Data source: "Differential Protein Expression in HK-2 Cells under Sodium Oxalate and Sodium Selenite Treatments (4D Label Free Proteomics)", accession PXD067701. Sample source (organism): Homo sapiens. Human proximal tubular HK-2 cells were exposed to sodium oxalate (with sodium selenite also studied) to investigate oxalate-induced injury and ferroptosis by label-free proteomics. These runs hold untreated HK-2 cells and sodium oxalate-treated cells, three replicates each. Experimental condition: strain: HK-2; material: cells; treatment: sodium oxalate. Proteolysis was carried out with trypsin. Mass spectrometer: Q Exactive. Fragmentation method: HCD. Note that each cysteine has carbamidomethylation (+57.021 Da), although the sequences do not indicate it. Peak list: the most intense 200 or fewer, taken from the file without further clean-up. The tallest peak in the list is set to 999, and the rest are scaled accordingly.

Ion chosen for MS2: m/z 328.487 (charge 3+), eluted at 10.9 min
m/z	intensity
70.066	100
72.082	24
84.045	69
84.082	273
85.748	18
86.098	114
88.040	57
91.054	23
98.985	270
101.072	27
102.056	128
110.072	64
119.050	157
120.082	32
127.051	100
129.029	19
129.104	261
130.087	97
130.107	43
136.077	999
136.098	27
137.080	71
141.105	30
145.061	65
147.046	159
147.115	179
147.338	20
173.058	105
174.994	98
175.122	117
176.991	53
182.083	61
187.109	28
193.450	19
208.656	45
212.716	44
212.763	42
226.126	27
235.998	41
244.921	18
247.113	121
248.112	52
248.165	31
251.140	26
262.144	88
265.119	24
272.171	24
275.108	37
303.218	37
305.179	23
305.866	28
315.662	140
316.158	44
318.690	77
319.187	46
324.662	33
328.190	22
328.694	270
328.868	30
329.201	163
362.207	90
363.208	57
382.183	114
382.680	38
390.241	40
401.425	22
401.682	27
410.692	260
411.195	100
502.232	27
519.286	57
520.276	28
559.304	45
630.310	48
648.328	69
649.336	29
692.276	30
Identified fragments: 147.12 y1, 262.14 y2, 390.24 y3, 519.29 y4, 648.33 y5, 324.66 y5 2+, 382.18 y6 2+, 410.69 y7 2+, 129.10 y1-H2O, 130.09 y1-NH3, 187.11 y3-NH3 2+, 251.14 y4-H2O 2+, 630.31 y5-H2O, 315.66 y5-H2O 2+, 316.16 y5-NH3 2+, 401.68 y7-H2O 2+, 84.05 imm E-H2O, 84.08 imm K-NH3, 88.04 imm D, 102.06 imm E, 136.08 imm Y, 130.11 y1-H2O iso1, 137.08 imm Y iso1, 411.20 y7 2+ iso1, 649.34 y5 iso1
Call: YGDEEKDK (99%)
PTMs: none
Molecular formula: C41H62N10O18
Calculated monoisotopic mass: 982.4244 Da
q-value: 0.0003
Species: Homo sapiens
Neutral mass: 982.439 Da
Specificity: one end was not made by the enzyme
Stretches of unproven order: none